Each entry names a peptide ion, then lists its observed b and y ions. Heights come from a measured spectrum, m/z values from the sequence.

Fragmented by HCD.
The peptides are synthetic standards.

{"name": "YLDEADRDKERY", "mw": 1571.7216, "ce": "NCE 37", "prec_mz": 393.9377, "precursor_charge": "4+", "peak_mz": [182.081,277.155,289.487,298.164,327.830,338.182,351.509,355.677,392.182,432.198,433.728,467.225,491.241,526.760,591.281,595.320,618.281,648.794,710.347], "RelativeIntensity": [11,5,2,3,4,37,4,2,8,2,64,39,28,100,75,39,3,94,18], "label": ["y1","b2","y6(3+)","y4(2+)","y7(3+)","y2","y8(3+)","y5(2+)","b3","b7(2+)","y6(2+)","y3","y7(2+)","y8(2+)","y9(2+)","y4","b10(2+)","y10(2+)","y5"]}

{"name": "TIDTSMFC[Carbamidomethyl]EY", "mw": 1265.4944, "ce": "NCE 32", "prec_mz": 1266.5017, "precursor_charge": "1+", "peak_mz": [182.081,215.139,311.124,330.166,431.214,471.154,618.223,649.286,749.263,796.355,956.385], "RelativeIntensity": [9,55,13,85,37,100,27,33,4,13,6], "label": ["y1","b2","y2","b3","b4","y3","y4","b6","y5","b7","b8"]}

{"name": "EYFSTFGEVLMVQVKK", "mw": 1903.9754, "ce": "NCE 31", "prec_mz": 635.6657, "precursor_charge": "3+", "peak_mz": [147.113,275.208,293.113,301.205,374.276,423.267,440.182,472.802,502.335,537.323,565.834,601.403,639.368,689.892,732.444,733.408,806.942,845.528,944.596,1073.639,1130.660,1277.729,1378.776], "RelativeIntensity": [18,21,29,2,19,11,3,6,29,4,40,46,66,41,79,75,33,100,54,18,72,19,2], "label": ["y1","y2","b2","y5(2+)","y3","y7(2+)","b3","y8(2+)","y4","y9(2+)","y10(2+)","y5","y11(2+)","y12(2+)","y6","y13(2+)","y14(2+)","y7","y8","y9","y10","y11","y12"]}

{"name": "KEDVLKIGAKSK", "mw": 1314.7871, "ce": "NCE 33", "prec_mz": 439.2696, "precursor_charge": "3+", "peak_mz": [147.113,234.145,245.653,258.145,302.195,362.240,366.242,373.172,413.755,422.784,433.277,472.240,490.298,529.832,541.832,585.324,594.353,603.382,713.419,731.477,826.503,844.561], "RelativeIntensity": [27,22,2,7,11,11,7,11,2,4,11,13,100,9,4,31,18,51,13,16,4,4], "label": ["y1","y2","y5(2+)","b2","y6(2+)","y3","y7(2+)","b3","b7(2+)","y8(2+)","y4","b4","y5","y10(2+)","b10(2+)","b5","y11(2+)","y6","b6","y7","b7","y8"]}

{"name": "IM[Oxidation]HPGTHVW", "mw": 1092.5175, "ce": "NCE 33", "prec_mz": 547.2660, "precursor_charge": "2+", "peak_mz": [205.097,261.127,304.166,348.677,395.687,398.186,417.206,441.224,445.221,490.724,542.272,599.294,653.308,696.346,790.366,833.405,889.435,980.441], "RelativeIntensity": [44,22,29,2,63,29,33,11,15,15,5,14,8,100,30,32,6,2], "label": ["y1","b2","y2","y6(2+)","b7(2+)","b3","y7(2+)","y3","b8(2+)","y8(2+)","y4","y5","b6","y6","b7","y7","b8","y8"]}

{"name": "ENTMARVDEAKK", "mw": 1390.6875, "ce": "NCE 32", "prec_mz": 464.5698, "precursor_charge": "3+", "peak_mz": [147.113,244.093,275.208,346.245,423.246,458.764,475.287,524.284,574.808,590.314,631.830,689.383,703.319], "RelativeIntensity": [37,6,9,11,17,100,11,51,52,8,13,3,2], "label": ["y1","b2","y2","y3","y7(2+)","y8(2+)","y4","y9(2+)","y10(2+)","y5","y11(2+)","y6","b6"]}

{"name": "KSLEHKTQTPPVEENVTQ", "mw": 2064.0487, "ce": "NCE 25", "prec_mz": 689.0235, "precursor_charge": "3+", "peak_mz": [147.076,248.124,527.288,673.875,738.396,802.918,859.939,909.473,959.997,1012.495,1053.569], "RelativeIntensity": [63,67,6,6,8,16,47,100,61,2,4], "label": ["y1","y2","b9(2+)","b12(2+)","b13(2+)","b14(2+)","b15(2+)","b16(2+)","b17(2+)","y9","b9"]}

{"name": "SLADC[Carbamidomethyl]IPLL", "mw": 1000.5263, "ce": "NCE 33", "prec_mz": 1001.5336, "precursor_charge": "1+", "peak_mz": [201.123,245.186,272.160,342.239,387.187,455.323,547.218,660.302,757.355], "RelativeIntensity": [66,26,38,100,66,15,57,16,3], "label": ["b2","y2","b3","y3","b4","y4","b5","b6","b7"]}